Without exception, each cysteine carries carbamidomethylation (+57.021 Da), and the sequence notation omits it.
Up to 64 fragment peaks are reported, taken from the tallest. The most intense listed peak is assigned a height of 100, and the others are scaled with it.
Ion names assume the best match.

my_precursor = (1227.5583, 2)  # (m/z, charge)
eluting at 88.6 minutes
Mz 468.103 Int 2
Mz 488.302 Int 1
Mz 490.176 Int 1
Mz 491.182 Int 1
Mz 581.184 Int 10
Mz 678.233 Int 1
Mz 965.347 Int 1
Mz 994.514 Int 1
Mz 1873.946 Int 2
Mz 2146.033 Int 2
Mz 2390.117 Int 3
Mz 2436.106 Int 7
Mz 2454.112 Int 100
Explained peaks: y4 (488.302); y17 (1873.946); b3 +CM(ox)C (468.103); b4 +L (581.184); b5 +P (678.233); b8 +GTE (965.347); parent (2454.112)
Possible peptides:
- CM(ox)CLPGTEGVACQIIEMELVK - good, 90%
Modifications: oxidation on M2 | Theoretical neutral mass: 2453.1133 Da | Explained intensity: 88% | Measured neutral mass: 2453.102 Da

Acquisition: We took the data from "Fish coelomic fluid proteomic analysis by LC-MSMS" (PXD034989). Digestion: trypsin. Instrument = timsTOF Pro.